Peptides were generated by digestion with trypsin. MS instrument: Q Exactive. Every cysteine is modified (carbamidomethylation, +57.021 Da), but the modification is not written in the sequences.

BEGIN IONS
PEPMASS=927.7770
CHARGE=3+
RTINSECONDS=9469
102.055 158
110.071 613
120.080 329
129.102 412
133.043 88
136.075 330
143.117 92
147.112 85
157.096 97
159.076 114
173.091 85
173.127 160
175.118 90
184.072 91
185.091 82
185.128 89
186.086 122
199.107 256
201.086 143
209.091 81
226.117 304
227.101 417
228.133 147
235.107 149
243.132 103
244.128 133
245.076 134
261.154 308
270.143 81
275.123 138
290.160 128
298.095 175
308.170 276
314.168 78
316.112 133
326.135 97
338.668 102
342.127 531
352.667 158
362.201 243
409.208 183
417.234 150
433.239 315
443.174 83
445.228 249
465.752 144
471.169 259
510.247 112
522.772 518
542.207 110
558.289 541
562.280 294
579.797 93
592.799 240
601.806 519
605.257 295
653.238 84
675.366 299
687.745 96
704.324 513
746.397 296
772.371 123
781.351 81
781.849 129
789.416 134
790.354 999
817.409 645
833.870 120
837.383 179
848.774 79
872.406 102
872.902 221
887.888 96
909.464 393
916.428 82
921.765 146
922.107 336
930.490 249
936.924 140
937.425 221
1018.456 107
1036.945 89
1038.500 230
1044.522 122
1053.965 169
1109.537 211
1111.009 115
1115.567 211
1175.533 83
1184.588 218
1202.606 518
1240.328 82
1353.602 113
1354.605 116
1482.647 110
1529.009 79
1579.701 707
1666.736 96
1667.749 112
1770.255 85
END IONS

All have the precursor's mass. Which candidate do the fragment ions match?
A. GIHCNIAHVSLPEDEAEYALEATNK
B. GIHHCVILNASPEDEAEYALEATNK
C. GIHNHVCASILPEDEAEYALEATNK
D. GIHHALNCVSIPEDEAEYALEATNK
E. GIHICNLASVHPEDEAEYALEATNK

B; GIHHCVILNASPEDEAEYALEATNK.

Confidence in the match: 99%
Labelled peaks:
mz,ion
147.112,y1 +K
261.154,y2 +N
362.201,y3 +T
433.239,y4 +A
562.280,y5 +E
675.366,y6 +L
746.397,y7 +A
909.464,y8 +Y
1038.500,y9 +E
1109.537,y10 +A
1353.602,y12 +DE
1482.647,y13 +E
1579.701,y14 +P
790.354,y14²⁺
1666.736,y15 +S
833.870,y15²⁺
308.170,b3 +GIH
445.228,b4 +H
605.257,b5 +C
704.324,b6 +V
352.667,b6²⁺
817.409,b7 +I
409.208,b7²⁺
930.490,b8 +L
465.752,b8²⁺
1044.522,b9 +N
522.772,b9²⁺
1115.567,b10 +A
558.289,b10²⁺
1202.606,b11 +S
601.806,b11²⁺
772.371,b14²⁺ +PED
872.406,b16²⁺ +EA
936.924,b17²⁺ +E
1018.456,b18²⁺ +Y
1053.965,b19²⁺ +A
129.102,y1-H2O
244.128,y2-NH3
173.091,y3-NH3²⁺
781.351,y14-H2O²⁺
781.849,y14-NH3²⁺
290.160,b3-H2O
1184.588,b11-H2O
592.799,b11-H2O²⁺
143.117,a2
417.234,a4
789.416,a7
921.765,precursor-H2O³⁺
157.096,int. SP-CO
159.076,int. AS
185.091,int. SP
185.128,int. AL
186.086,int. NA
199.107,int. PE-CO
201.086,int. EA
209.091,int. PE-H2O
227.101,int. PE
228.133,int. LN
235.107,int. YA
243.132,int. LE
245.076,int. ED
275.123,int. HH
298.095,int. HC
314.168,int. ALE
316.112,int. DEA
342.127,int. PED
471.169,int. PEDE
510.247,int. HCVI
542.207,int. PEDEA
102.055,imm(E)
110.071,imm(H)
133.043,imm(C(cam))
136.075,imm(Y)
922.107,precursor-H2O³⁺ 13C
937.425,b17²⁺ 13C
1354.605,y12 13C
1667.749,y15 13C